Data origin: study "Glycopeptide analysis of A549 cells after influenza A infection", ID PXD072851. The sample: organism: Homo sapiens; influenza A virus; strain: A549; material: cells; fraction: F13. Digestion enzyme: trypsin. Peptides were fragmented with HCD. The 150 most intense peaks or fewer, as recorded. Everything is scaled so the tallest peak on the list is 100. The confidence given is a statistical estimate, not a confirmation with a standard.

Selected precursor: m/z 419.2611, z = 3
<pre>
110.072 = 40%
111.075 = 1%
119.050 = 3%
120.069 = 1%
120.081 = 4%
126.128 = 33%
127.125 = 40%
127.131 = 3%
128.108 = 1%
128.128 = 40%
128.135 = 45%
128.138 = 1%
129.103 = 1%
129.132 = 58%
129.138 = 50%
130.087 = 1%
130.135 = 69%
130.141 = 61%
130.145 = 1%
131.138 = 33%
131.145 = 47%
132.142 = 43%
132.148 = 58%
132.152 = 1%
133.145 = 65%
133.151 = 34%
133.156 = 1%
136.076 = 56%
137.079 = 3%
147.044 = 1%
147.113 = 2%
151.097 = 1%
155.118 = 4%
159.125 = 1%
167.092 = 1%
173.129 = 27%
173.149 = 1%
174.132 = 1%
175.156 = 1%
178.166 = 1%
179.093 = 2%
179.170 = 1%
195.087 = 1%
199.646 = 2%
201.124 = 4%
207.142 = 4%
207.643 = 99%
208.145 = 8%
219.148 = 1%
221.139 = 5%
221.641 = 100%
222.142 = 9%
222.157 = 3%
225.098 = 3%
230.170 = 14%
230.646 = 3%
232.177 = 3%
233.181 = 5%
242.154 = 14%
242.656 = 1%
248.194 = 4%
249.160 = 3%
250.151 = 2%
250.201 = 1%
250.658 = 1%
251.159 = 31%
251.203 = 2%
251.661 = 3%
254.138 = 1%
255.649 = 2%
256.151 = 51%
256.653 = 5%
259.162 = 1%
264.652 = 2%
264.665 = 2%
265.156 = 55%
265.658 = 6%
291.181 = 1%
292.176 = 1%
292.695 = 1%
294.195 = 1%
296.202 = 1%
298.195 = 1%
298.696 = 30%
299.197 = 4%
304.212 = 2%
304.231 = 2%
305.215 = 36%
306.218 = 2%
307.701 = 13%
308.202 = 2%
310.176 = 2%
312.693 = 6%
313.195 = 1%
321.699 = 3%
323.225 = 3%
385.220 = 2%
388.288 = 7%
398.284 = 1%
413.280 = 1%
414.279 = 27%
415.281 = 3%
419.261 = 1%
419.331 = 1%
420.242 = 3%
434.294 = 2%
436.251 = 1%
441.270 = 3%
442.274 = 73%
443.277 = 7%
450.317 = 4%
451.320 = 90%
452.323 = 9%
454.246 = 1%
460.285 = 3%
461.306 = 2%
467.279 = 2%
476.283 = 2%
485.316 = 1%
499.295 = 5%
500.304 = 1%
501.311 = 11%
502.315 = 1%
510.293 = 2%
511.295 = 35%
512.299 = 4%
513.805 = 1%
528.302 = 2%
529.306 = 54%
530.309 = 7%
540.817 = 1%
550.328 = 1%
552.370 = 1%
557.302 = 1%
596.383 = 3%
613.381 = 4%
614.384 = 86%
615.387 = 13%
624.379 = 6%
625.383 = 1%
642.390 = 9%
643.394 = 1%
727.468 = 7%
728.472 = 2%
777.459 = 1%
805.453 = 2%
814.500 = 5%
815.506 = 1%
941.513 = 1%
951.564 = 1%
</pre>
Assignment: not identified
Measured neutral mass: 1254.761 Da